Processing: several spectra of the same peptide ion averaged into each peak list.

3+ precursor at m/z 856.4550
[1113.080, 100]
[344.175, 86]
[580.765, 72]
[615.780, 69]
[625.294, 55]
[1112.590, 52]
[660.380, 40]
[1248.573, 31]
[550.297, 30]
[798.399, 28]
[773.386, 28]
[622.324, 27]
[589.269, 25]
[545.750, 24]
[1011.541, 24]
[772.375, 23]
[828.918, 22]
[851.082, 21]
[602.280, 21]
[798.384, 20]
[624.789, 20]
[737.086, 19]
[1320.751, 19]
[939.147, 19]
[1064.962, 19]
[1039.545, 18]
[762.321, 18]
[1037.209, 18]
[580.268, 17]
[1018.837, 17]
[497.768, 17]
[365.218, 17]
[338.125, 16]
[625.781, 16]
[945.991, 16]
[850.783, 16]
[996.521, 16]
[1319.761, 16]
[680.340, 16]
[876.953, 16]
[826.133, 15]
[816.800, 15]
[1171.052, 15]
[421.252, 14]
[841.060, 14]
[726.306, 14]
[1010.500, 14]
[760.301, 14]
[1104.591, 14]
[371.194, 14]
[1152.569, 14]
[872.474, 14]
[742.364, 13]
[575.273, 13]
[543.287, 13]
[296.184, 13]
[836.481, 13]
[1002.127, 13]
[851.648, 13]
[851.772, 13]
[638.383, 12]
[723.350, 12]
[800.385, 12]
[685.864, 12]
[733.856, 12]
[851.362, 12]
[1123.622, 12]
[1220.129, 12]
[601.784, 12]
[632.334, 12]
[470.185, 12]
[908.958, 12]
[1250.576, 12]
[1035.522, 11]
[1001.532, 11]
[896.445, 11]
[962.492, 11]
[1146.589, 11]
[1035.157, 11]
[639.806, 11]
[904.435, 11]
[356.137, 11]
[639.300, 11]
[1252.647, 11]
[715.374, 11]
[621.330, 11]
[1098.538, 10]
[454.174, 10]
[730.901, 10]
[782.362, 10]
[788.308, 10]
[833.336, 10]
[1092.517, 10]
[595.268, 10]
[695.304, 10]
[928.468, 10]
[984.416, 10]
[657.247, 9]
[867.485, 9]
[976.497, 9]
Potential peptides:
#1 LHVAEAGPEEGSAPVVLLLHGFPDL	almost certain, 99%
Elemental formula: C118H183N29O35
Matched intensity: 39%
Cleavages seen: 13 of 24
Order not fixed by the main ion series: L1-A4, G7-E9, E10-G11, P14-V15, L19-H20, G21-F22, P23-L25
Explained peaks: 338.125 = internal PEE-H2O | 344.175 = y3 | 356.137 = internal PEE | 421.252 = b4 | 545.750 = b11++ | 550.297 = b5 | 580.268 = b12-H2O++ | 589.269 = b12++ | 615.780 = b13-H2O++ | 621.330 = b6 | 624.789 = b13++ | 660.380 = y12++ | 772.375 = b16++ | 798.399 = y7 | 828.918 = b17++ | 850.783 = p-NH3+++ | 904.435 = b9 | 1001.532 = b20-H2O++ | 1010.500 = b20++ | 1112.590 = b22++ | 1113.080 = b22++ M+1 | 1123.622 = y10 | 1248.573 = b13 | 1319.761 = y12 | 1320.751 = y12 M+1

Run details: The sample derives from Zea mays. Fragmentation | CID.